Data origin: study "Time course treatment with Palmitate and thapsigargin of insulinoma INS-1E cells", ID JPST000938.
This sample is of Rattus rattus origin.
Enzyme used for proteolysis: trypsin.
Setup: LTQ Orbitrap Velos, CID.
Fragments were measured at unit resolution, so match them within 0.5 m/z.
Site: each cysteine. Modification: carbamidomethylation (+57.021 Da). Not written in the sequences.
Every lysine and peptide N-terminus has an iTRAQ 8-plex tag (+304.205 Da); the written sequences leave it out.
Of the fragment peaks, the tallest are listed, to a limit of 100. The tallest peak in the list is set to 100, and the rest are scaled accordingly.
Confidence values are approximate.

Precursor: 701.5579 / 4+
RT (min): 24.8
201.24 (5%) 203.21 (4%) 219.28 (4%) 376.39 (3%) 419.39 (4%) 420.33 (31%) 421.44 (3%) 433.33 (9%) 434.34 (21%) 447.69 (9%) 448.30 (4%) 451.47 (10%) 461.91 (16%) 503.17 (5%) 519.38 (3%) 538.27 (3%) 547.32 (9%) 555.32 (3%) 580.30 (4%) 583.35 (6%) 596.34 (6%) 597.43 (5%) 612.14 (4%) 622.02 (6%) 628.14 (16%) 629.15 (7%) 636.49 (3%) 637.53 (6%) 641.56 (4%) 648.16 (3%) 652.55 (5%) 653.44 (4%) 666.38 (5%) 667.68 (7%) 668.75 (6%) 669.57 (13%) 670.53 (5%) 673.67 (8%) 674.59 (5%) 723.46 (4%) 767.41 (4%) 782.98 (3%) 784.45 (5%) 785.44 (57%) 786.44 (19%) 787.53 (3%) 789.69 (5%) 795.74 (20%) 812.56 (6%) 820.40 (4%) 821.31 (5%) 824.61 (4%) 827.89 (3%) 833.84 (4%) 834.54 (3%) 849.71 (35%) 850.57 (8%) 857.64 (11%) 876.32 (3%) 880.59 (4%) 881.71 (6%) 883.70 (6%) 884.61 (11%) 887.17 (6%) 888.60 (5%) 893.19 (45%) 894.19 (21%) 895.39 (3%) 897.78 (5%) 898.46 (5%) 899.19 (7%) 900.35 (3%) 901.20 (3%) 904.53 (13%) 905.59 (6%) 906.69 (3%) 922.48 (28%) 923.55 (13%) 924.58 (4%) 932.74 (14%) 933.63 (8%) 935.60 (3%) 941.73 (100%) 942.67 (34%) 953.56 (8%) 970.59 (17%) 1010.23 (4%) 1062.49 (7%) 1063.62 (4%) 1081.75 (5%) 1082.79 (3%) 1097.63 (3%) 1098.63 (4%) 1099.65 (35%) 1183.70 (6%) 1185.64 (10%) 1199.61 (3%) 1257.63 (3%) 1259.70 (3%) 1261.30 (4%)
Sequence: DYSDHPSGGSYRDSYESYGNSR - very strong
Modifications: only the fixed ones; Backbone bonds with an ion: 10 of 21; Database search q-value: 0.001
Labelled peaks:
376.39,y3
420.33,b1
421.44,b1 iso1
433.33,y4
461.91,b5++
583.35,b2
596.34,y5
628.14,y17+++
767.41,b4-H2O
785.44,b4
786.44,b4 iso1
795.74,y21+++
849.71,y15++
893.19,y16++
904.53,b5-H2O
905.59,b5-H2O iso1
922.48,b5
923.55,b5 iso1
932.74,y17-H2O++
941.73,y17++
1062.49,y9
1063.62,y9 iso1